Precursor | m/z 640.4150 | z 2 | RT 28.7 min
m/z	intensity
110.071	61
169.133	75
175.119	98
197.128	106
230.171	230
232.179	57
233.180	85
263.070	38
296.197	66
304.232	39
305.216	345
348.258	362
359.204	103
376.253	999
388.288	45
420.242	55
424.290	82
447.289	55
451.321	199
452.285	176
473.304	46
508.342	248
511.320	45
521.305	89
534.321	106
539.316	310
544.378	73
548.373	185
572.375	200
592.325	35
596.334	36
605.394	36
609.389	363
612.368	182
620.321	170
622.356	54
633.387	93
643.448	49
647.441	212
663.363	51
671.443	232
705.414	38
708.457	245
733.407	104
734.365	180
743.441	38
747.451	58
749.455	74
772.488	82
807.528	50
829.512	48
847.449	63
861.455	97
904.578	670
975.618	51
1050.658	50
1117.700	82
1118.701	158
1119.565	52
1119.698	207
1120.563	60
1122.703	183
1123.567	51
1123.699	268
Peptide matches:
1. (+304.21)-APVVTGK(+304.21) 99%
Formula: C46[13C]14H104N10[15N]4O15 | Calculated mass: 1278.8157 Da | Mass error: -0.2 ppm | Explained intensity: 50% | Cleavages seen: 6 of 6 | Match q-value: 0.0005 | Species: Homo sapiens
Ions assigned: int PV-CO at 169.133, int PV at 197.128, int PVV at 296.197, cleaved tag at 305.216, a1 at 348.258, b1 at 376.253, y1 at 451.321, b2 at 473.304, y2 at 508.342, a3 at 544.378, b3 at 572.375, y3 at 609.389, a4 at 643.448, b4 at 671.443, y4 at 708.457, b5 at 772.488, y5 at 807.528, b6 at 829.512, y6 at 904.578

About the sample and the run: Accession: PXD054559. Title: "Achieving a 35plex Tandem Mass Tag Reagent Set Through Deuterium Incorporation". The specimen is from Homo sapiens. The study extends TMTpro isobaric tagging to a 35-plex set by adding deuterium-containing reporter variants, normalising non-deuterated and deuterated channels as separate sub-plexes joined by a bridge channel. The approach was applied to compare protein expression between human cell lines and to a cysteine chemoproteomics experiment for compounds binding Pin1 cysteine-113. Experimental condition: material: cells. The digest was prepared with trypsin. Fragmented by HCD.